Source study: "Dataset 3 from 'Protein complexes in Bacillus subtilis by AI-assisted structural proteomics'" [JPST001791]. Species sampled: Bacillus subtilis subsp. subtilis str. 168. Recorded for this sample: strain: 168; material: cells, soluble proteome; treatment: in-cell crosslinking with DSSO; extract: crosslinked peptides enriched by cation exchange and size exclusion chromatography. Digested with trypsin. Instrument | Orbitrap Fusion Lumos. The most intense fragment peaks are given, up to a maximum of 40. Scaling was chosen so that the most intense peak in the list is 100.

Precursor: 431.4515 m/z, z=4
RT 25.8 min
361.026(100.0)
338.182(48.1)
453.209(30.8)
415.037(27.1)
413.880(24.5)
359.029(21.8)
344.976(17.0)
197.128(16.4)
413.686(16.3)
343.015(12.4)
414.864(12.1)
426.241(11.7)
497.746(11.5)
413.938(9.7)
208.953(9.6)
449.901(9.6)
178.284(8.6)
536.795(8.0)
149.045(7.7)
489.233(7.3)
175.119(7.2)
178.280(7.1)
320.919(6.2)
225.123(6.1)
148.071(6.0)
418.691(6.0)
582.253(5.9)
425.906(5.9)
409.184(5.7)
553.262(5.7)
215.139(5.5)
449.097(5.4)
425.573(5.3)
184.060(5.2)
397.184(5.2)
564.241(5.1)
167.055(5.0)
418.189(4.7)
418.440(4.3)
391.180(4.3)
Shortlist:
#1 ELEETPKADQEDYR: probable, 90%
Elemental formula: C72H111N19O30
Monoisotopic mass: 1721.7744 Da
Bond coverage: 4 of 13
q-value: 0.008
From protein: Small ribosomal subunit protein bS1 homolog (ypfD, P38494)
Order taken from the database: E1-Q10
Interpreted peaks:
338.182	y2
453.209	y3
175.119	y1
225.123	b2-18
582.253	y4
215.139	a2
564.241	y4-18